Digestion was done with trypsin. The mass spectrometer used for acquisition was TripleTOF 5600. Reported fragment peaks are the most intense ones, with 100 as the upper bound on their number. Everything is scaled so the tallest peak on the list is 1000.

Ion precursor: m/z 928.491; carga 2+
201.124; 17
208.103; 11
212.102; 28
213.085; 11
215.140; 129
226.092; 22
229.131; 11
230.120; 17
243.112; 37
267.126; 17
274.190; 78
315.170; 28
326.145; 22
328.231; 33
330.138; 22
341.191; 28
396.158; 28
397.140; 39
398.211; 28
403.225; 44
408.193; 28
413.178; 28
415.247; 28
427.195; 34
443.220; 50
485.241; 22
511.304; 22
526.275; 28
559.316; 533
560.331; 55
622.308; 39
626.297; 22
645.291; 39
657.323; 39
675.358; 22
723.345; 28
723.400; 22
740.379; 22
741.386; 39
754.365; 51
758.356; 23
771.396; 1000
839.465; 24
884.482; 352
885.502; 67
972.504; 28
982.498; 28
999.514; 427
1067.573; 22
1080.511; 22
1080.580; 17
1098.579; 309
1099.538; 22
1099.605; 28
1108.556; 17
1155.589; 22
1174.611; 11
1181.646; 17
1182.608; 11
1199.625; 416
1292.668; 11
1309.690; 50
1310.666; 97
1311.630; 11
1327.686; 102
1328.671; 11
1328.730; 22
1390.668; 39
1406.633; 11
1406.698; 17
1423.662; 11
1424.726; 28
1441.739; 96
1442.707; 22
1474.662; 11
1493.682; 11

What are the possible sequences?
TILSNQTVDIPDGVEVR
Confidence: very high

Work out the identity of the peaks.
ion	m/z
y2+	274.190
y3+	403.225
y5+	559.316
y7+	771.396
y8+	884.482
y9+	999.514
y10+	1098.579
y11+	1199.625
y12+	1327.686
y13+	1441.739
b2+	215.140
b4+	415.247
b9+	972.504
y6-NH3+	657.323
y7-NH3+	754.365
y9-NH3+	982.498
y10-H2O+	1080.580
y11-NH3+	1182.608
y12-H2O+	1309.690
y12-NH3+	1310.666
y13-NH3+	1424.726
b7-H2O+	740.379
b7-NH3+	741.386
b8-H2O+	839.465
b10-H2O+	1067.573
int LS	201.124
int PD	213.085

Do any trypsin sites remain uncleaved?
Zero missed sites.